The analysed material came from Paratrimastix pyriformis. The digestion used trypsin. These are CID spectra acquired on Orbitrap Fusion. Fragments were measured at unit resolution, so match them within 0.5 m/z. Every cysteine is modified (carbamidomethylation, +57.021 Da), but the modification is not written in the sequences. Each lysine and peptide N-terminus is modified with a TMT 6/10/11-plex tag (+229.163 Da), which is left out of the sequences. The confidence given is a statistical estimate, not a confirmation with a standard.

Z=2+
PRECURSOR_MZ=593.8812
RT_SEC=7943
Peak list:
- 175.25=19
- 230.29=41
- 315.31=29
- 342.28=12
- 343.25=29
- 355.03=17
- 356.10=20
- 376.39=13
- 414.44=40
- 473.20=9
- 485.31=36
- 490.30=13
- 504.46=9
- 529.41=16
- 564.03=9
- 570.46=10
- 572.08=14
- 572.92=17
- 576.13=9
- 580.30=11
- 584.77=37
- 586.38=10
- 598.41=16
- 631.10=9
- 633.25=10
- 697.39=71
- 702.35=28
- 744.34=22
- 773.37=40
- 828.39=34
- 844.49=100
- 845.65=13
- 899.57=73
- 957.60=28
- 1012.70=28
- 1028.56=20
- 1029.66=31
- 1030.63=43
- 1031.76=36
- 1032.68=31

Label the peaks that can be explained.
mz,ion
175.25,y1
490.30,y4
702.35,y6
773.37,y7
844.49,y8
343.25,b1
414.44,b2
485.31,b3
598.41,b4
697.39,b5
828.39,b6
899.57,b7
1012.70,b8
342.28,y3-17
473.20,y4-17
580.30,b4-18
315.31,a1
584.77,prec-18(2+)
845.65,y8 M+1

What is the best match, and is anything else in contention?
LAALVMAIR (confidence 0.99)